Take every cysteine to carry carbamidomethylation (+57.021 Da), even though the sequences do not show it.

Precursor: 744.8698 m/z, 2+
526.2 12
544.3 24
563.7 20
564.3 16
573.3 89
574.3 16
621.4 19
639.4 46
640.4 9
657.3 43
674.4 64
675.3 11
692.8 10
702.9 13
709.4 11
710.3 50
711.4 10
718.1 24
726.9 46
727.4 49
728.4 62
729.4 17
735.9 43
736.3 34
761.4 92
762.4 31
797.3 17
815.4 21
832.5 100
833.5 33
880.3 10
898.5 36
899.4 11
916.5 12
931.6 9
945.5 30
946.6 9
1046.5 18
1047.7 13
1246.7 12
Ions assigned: y5+ = 573.3; y6+ +T = 674.4; y7+ +S = 761.4; y8+ +A = 832.5; y9+ +L = 945.5; y10+ +T = 1046.5; y12+ +EA = 1246.7; b5+ = 544.3; b6+ +L = 657.3; b7+ +A = 728.4; b8+ +S = 815.4; b9+ +T = 916.5; b5-H2O+ = 526.2; b6-H2O+ = 639.4; b9-H2O+ = 898.5; precursor-H2O++ = 735.9; y5+ iso1 = 574.3; b6-H2O+ iso1 = 640.4; y6+ iso1 = 675.3; b7+ iso1 = 729.4; y7+ iso1 = 762.4; y8+ iso1 = 833.5; b9-H2O+ iso1 = 899.4; y9+ iso1 = 946.6; y10+ iso1 = 1047.7
Candidates, best first:
- EIEATLASTPEEAK 99%
Share of listed intensity explained: 72% | Cleavages seen: 7 of 13 | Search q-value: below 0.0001 | From protein: Glycolipid transfer protein domain-containing protein (AB1Y20_002673, A0AB34JBP8) | Position in protein: 247-260 | Species: Prymnesium parvum | Measured neutral mass: 1487.725 Da | Order not shown by the fragments: E1-I2, E3-A4, P10-K14

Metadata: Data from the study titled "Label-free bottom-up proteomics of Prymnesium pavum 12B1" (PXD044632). This one is from Prymnesium parvum. Conditions of this sample: strain: 12B1; material: lyophilized cell pellet; extract: tryptic peptides (urea/SDS lysate). The digesting enzyme was trypsin. MS2 spectra: CID, acquired on Orbitrap Fusion. Fragment tolerance: 0.5 m/z.